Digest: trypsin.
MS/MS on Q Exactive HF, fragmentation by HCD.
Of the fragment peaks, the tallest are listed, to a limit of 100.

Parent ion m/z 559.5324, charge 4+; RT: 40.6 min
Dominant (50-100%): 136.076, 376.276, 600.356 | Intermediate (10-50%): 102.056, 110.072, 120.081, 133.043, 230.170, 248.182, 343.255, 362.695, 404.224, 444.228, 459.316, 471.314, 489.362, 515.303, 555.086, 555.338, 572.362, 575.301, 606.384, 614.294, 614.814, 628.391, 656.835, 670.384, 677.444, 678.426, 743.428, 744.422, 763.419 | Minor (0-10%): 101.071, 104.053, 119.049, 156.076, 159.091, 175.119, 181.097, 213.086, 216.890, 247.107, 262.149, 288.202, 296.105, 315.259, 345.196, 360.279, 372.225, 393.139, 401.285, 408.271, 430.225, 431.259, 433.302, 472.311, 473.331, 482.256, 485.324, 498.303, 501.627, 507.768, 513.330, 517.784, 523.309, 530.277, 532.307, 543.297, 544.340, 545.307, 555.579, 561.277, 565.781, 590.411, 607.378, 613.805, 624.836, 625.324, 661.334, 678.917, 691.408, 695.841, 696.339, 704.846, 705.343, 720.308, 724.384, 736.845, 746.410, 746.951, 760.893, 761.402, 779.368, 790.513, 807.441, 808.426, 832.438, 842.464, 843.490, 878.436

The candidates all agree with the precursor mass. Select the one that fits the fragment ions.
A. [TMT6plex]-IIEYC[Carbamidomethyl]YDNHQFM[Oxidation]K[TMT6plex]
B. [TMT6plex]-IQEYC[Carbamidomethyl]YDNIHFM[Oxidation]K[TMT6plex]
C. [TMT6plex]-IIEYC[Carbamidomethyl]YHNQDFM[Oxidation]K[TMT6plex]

Option B: [TMT6plex]-IQEYC[Carbamidomethyl]YDNIHFM[Oxidation]K[TMT6plex]. In terms of matched b and y ions, the counts are 4 for A, 13 for B and 4 for C.

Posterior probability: 99%
Peak identities:
136.076: imm Y
600.356: b3
376.276: y1
230.170: cleaved tag
110.072: imm H
120.081: imm F
471.314: b2
133.043: imm C(cam)
102.056: imm E
763.419: b4
343.255: b1
572.362: a3
606.384: y3-CH4SO
656.835: y8++
459.316: y2-CH4SO
575.301: y7++
404.224: y4++
670.384: y3
807.441: y4
736.845: y9++
372.225: y4-CH4SO++
624.836: y8-CH4SO++
523.309: y2
315.259: a1
705.343: y9-CH4SO++ 13C
704.846: y9-CH4SO++
101.071: imm Q
104.053: imm M
517.784: y6++
393.139: internal YDN